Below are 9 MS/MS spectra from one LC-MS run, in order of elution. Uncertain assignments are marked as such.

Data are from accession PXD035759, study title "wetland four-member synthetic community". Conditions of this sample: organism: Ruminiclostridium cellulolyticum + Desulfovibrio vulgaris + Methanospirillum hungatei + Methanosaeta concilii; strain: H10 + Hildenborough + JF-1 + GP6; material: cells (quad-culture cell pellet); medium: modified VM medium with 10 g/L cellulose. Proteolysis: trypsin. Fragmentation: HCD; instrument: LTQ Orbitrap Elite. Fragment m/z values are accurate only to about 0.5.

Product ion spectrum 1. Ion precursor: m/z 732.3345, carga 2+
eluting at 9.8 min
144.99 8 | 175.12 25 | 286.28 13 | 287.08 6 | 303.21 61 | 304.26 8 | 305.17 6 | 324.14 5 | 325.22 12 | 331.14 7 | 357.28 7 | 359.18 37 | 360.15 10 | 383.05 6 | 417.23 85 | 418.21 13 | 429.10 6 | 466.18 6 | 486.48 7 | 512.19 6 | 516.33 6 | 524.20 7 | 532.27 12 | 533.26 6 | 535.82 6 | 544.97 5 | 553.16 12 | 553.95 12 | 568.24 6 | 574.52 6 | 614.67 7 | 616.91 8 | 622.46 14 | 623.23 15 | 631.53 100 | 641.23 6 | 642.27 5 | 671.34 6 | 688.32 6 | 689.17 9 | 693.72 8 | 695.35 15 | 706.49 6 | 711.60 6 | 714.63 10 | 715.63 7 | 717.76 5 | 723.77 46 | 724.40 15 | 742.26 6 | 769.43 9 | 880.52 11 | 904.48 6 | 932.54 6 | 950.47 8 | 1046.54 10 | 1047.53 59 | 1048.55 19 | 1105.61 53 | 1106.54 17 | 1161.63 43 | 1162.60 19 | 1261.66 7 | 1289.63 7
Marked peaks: 303.21 -> y2; 418.21 -> y3; 532.27 -> y4; 695.35 -> y5; 880.52 -> y7; 1105.61 -> y9; 553.16 -> y9(2+); 1261.66 -> y10; 631.53 -> y10(2+); 689.17 -> y11(2+); 359.18 -> b3; 641.23 -> b6; 769.43 -> b7; 932.54 -> b8; 1046.54 -> b9; 1161.63 -> b10; 1289.63 -> b11; 623.23 -> b6-18; 331.14 -> a3; 904.48 -> a8; 175.12 -> y1 or a2; 723.77 -> p-18(2+); 360.15 -> b3 13C; 1106.54 -> y9 13C; 1162.60 -> b10 13C
Suggested sequence: SDRPQGQYNN[Deamidated]QR
Certainty: 50%
Next best: SDRPQGQYN[Deamidated]NQR (50%)
Same sequence; the site is what is uncertain.

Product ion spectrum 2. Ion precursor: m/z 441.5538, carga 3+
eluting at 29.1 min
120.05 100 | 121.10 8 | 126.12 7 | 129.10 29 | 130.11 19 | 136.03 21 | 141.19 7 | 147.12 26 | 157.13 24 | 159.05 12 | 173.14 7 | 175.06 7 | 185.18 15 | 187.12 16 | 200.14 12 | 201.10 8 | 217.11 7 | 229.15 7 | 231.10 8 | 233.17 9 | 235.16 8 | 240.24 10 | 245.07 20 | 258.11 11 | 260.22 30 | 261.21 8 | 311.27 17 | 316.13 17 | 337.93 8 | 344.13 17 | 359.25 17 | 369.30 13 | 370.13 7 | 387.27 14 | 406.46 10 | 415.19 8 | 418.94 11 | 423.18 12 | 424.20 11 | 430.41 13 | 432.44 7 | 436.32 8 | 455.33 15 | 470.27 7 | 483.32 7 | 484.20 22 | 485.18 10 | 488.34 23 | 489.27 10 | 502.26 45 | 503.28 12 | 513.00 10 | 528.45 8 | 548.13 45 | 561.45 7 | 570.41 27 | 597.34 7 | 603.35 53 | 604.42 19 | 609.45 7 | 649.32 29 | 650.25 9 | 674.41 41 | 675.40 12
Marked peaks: 147.12 -> y1; 260.22 -> y2; 359.25 -> y3; 488.34 -> y4; 603.35 -> y5; 674.41 -> y6; 337.93 -> y6(2+); 258.11 -> b2; 387.27 -> b3; 502.26 -> b4; 649.32 -> b5; 129.10 -> y1-18; 470.27 -> y4-18; 484.20 -> b4-18; 120.05 -> F immonium; 489.27 -> y4 13C; 503.28 -> b4 13C; 604.42 -> y5 13C; 650.25 -> b5 13C; 675.40 -> y6 13C
Suggested sequence: KEEN[Deamidated]FADEVLK
Certainty: 98%
Next best: -

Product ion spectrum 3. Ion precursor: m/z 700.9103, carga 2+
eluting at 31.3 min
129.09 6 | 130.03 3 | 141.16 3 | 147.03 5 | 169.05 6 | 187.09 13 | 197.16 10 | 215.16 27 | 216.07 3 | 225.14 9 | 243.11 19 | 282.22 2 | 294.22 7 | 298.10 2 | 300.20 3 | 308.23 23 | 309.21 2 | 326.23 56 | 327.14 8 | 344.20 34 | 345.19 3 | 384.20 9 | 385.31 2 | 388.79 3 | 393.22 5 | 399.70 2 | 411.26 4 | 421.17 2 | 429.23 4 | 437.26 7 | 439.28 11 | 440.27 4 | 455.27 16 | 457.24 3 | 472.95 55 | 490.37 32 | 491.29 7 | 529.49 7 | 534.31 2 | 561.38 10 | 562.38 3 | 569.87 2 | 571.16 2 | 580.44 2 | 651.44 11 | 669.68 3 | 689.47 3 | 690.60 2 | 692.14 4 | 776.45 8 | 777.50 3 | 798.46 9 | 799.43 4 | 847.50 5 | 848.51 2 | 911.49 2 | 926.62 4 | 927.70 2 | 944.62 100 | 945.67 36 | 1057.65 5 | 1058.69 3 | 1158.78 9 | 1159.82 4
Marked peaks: 147.03 -> y1; 294.22 -> y2; 393.22 -> y3; 490.37 -> y4; 561.38 -> y5; 689.47 -> y6; 776.45 -> y7; 388.79 -> y7(2+); 847.50 -> y8; 944.62 -> y9; 472.95 -> y9(2+); 1057.65 -> y10; 529.49 -> y10(2+); 1158.78 -> y11; 243.11 -> b2; 344.20 -> b3; 457.24 -> b4; 911.49 -> b9; 129.09 -> y1-18; 926.62 -> y9-18; 225.14 -> b2-18; 326.23 -> b3-18; 439.28 -> b4-18; 215.16 -> a2; 429.23 -> a4; 692.14 -> p-18(2+); 491.29 -> y4 13C; 562.38 -> y5 13C; 777.50 -> y7 13C; 848.51 -> y8 13C; 927.70 -> y9-18 13C; 945.67 -> y9 13C; 1058.69 -> y10 13C; 1159.82 -> y11 13C
Suggested sequence: EITIPASKAPVFK
Certainty: 99%
Next best: -

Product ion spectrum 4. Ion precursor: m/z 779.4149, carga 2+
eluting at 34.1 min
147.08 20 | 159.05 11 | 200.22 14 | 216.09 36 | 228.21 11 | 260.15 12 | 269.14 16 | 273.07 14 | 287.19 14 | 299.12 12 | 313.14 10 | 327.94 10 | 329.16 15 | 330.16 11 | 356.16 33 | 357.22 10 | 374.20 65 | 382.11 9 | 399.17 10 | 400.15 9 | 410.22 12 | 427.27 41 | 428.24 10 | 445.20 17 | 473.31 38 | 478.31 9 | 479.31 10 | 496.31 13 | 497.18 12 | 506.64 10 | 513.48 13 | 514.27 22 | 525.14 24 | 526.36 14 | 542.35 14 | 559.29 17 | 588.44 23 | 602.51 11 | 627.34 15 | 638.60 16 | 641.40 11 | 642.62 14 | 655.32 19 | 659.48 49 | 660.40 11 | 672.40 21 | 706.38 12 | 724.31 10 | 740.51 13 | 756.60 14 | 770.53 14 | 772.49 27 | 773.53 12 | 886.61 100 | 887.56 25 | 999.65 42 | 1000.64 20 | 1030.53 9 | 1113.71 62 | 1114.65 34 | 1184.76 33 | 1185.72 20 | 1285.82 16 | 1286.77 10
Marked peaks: 147.08 -> y1; 260.15 -> y2; 473.31 -> y4; 588.44 -> y5; 659.48 -> y6; 772.49 -> y7; 886.61 -> y8; 999.65 -> y9; 1113.71 -> y10; 1184.76 -> y11; 1285.82 -> y12; 159.05 -> b2; 273.07 -> b3; 374.20 -> b4; 445.20 -> b5; 559.29 -> b6; 672.40 -> b7; 641.40 -> y6-18; 427.27 -> b5-18; 542.35 -> b6-17; 655.32 -> b7-17; 356.16 -> b4-18 or y3-18; 770.53 -> p-18(2+); 660.40 -> y6 13C; 773.53 -> y7 13C; 887.56 -> y8 13C; 1000.64 -> y9 13C; 1114.65 -> y10 13C; 1185.72 -> y11 13C; 1286.77 -> y12 13C
Suggested sequence: SANTANINIADVNIK
Certainty: 99%
Next best: -

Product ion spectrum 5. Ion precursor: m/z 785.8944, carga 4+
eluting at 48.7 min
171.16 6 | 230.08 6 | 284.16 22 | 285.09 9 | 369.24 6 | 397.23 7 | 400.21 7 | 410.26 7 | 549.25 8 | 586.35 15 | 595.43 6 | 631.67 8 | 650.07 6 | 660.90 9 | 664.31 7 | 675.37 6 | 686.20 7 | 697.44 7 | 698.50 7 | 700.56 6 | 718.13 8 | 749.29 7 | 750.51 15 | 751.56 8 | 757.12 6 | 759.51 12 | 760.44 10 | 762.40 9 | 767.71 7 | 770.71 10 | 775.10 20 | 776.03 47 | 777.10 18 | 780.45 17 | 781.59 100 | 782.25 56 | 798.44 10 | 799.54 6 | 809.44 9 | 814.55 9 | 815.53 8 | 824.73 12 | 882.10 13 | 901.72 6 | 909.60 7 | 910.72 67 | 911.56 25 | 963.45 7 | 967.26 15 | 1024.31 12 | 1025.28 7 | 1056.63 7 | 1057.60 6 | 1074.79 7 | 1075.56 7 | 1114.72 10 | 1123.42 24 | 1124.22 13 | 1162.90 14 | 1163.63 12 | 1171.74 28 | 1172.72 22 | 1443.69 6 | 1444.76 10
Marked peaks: 549.25 -> y5; 664.31 -> y6; 963.45 -> y9; 718.13 -> y14(2+); 775.10 -> y15(2+); 824.73 -> y16(2+); 910.72 -> y18(2+); 967.26 -> y19(2+); 1024.31 -> y20(2+); 1123.42 -> y22(2+); 749.29 -> y22(3+); 1171.74 -> y23(2+); 284.16 -> b3; 397.23 -> b4; 697.44 -> b8; 798.44 -> b9; 660.90 -> b14(2+); 759.51 -> y7-18; 780.45 -> b9-18; 1075.56 -> b12-18; 369.24 -> a4; 882.10 -> y17(2+) or b19(2+); 799.54 -> b9 13C
Suggested sequence: GPEIGGSVTPPTNLGDVNGDGNKDALDFAALK picked at isotope +1
Certainty: 95%
Next best: -

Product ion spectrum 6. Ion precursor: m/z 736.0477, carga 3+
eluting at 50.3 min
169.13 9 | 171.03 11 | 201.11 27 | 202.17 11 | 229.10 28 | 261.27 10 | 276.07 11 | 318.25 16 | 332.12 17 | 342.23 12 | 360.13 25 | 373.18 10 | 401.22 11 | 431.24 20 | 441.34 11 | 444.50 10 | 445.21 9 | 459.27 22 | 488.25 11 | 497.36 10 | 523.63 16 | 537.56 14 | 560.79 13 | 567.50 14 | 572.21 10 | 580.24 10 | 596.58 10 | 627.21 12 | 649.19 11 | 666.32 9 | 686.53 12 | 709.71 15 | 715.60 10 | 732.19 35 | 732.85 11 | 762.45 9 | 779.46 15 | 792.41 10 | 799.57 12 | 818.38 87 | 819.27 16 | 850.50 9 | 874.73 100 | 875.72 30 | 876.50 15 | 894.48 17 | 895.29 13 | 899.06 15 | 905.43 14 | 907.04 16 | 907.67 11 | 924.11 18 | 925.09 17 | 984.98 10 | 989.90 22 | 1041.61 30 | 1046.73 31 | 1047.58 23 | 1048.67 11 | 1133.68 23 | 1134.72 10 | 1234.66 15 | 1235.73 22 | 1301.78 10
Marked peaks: 666.32 -> y5; 779.46 -> y6; 850.50 -> y7; 1046.73 -> y9; 1133.68 -> y10; 567.50 -> y10(2+); 1234.66 -> y11; 732.19 -> y13(2+); 818.38 -> y15(2+); 874.73 -> y16(2+); 924.11 -> y17(2+); 989.90 -> y18(2+); 229.10 -> b2; 360.13 -> b3; 459.27 -> b4; 537.56 -> b10(2+); 342.23 -> b3-18; 441.34 -> b4-18; 201.11 -> a2; 332.12 -> a3; 1047.58 -> y9 13C; 1134.72 -> y10 13C
Suggested sequence: LDMVLGN[Deamidated]DITSPVAIKEFDK
Certainty: 90%
Next best: -

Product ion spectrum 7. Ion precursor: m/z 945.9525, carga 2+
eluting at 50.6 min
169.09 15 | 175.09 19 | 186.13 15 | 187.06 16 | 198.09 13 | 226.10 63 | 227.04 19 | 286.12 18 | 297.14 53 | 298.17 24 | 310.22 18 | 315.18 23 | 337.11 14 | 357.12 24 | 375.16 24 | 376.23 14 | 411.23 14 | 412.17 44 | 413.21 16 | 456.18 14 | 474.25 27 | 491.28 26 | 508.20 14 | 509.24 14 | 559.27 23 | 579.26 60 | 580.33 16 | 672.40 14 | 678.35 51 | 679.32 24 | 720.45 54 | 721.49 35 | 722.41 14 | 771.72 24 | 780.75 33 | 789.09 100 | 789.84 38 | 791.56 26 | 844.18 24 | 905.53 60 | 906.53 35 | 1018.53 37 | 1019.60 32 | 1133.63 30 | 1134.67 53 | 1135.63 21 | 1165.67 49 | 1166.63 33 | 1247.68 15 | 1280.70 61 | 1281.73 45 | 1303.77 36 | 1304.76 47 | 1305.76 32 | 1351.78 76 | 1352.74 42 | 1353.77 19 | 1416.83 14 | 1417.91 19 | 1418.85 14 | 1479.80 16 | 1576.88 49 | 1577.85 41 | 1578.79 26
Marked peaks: 175.09 -> y1; 508.20 -> y3; 579.26 -> y4; 678.35 -> y5; 791.56 -> y6; 905.53 -> y7; 1018.53 -> y8; 1165.67 -> y9; 1280.70 -> y10; 1351.78 -> y11; 1479.80 -> y12; 1576.88 -> y13; 789.09 -> y13(2+); 187.06 -> b2; 315.18 -> b3; 412.17 -> b4; 491.28 -> y3-17; 844.18 -> y14-18(2+); 169.09 -> b2-18; 297.14 -> b3-18; 413.21 -> b4 13C; 580.33 -> y4 13C; 679.32 -> y5 13C; 906.53 -> y7 13C; 1166.63 -> y9 13C; 1281.73 -> y10 13C; 1352.74 -> y11 13C; 1577.85 -> y13 13C
Suggested sequence: EGQPQADFINIVAW[Dioxidation]DR
Certainty: 90%
Next best: -

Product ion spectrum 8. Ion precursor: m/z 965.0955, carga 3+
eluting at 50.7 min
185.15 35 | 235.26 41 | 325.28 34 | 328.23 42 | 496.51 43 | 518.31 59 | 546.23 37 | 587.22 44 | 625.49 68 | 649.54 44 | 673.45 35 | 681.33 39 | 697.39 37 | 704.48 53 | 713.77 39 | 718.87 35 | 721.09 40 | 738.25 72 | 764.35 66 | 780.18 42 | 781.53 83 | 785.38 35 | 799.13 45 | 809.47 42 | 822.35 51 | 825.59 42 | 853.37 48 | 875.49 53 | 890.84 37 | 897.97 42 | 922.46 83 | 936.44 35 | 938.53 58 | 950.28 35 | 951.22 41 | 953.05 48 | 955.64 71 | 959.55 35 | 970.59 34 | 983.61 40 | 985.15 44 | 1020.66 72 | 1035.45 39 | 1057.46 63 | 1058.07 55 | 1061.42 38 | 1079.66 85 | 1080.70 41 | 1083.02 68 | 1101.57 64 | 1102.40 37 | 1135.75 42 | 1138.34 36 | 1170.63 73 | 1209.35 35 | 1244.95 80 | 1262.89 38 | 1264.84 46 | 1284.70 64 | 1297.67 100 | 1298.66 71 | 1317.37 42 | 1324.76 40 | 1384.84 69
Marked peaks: 822.35 -> y7; 1079.66 -> y10; 764.35 -> y14(2+); 1057.46 -> y19(2+); 780.18 -> b7; 936.44 -> b17(2+); 235.26 -> a2; 1080.70 -> y10 13C
Suggested sequence: YVPSDAM[Oxidation]PDGWMGM[Dioxidation]DIGSLTIENFAK
Certainty: 20%
Next best: YVPSDAM[Oxidation]PDGW[Dioxidation]MGMDIGSLTIENFAK (10%)
Same sequence; the site is what is uncertain.

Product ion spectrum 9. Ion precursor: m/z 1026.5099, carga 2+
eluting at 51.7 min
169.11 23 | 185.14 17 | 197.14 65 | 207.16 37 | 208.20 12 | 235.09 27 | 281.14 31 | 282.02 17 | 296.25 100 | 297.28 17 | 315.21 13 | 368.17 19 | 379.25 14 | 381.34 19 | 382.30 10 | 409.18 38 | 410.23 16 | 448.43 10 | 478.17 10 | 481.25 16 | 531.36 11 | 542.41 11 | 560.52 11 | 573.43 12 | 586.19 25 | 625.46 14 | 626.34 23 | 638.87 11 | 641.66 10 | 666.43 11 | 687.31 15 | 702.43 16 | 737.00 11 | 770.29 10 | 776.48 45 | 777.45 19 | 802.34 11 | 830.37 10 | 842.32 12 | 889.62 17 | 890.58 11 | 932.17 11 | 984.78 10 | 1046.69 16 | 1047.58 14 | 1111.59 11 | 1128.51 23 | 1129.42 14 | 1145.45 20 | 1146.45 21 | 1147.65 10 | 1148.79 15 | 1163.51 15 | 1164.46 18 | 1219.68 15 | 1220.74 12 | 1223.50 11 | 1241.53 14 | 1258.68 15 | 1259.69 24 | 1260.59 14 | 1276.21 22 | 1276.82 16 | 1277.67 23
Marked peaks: 281.14 -> y2; 368.17 -> y3; 481.25 -> y4; 776.48 -> y7; 889.62 -> y8; 1163.51 -> b12; 169.11 -> b2-17; 586.19 -> b6-17; 1145.45 -> b12-18; 1146.45 -> b12-17; 1258.68 -> b13-18; 1259.69 -> b13-17; 777.45 -> y7 13C; 890.58 -> y8 13C; 1147.65 -> b12-17 13C; 1260.59 -> b13-17 13C
Suggested sequence: ANTTNTGSSETVIPVVISFD
Certainty: 90%
Next best: -